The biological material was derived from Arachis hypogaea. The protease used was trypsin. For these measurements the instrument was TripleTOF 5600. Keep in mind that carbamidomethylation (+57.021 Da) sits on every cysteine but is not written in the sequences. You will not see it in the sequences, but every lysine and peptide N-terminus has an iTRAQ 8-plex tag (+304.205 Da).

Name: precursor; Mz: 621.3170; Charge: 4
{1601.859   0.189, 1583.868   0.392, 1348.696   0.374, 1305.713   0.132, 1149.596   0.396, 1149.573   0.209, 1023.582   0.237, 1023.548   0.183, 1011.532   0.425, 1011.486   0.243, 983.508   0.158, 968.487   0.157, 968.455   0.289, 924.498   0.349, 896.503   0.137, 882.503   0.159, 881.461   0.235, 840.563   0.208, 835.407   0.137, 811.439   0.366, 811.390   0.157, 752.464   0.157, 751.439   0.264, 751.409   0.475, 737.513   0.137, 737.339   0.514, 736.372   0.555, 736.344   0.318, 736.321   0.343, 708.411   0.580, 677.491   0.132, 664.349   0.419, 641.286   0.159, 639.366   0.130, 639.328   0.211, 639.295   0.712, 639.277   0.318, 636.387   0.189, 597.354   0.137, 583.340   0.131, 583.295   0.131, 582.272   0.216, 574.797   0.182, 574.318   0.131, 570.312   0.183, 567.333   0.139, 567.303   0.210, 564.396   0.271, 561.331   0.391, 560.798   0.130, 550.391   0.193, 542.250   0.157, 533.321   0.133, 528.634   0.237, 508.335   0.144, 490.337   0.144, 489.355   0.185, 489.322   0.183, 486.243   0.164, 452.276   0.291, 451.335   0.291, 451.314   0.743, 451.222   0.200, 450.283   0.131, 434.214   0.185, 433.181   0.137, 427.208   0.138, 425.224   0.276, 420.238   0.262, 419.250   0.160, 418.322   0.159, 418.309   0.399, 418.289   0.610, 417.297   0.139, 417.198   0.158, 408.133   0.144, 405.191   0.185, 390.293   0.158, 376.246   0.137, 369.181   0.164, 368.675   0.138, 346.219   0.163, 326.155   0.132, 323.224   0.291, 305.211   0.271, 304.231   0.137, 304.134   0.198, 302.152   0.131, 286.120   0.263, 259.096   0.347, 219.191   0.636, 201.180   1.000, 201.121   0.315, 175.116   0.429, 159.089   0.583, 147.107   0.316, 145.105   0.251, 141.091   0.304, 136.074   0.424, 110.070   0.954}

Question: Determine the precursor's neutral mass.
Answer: It comes to 2481.239 Da, via (m/z − 1.00728) × 4.

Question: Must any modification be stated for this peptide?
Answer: No reportable modification.

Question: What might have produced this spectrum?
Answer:
- LAFDMEHISPTSLPGMFER | 99%

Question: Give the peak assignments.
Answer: 110.070 is immonium H | 175.116 is y(1) | 305.211 is cleaved tag | 368.675 is y(6)++ | 418.289 is b(1) | 425.224 is y(7)++ | 451.222 is y(3) | 574.797 is b(7)++ | 582.272 is y(4) | 639.295 is y(5) | 736.344 is y(6) | 736.372 is y(13)++ | 751.439 is b(4) | 1011.532 is b(6) | 1348.696 is b(9)

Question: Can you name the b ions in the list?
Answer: b1, b4, b6, b7 and b9.

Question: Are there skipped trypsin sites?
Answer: Missed cleavages: none.

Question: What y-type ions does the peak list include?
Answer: y1, y3, y4, y5, y6, y7 and y13.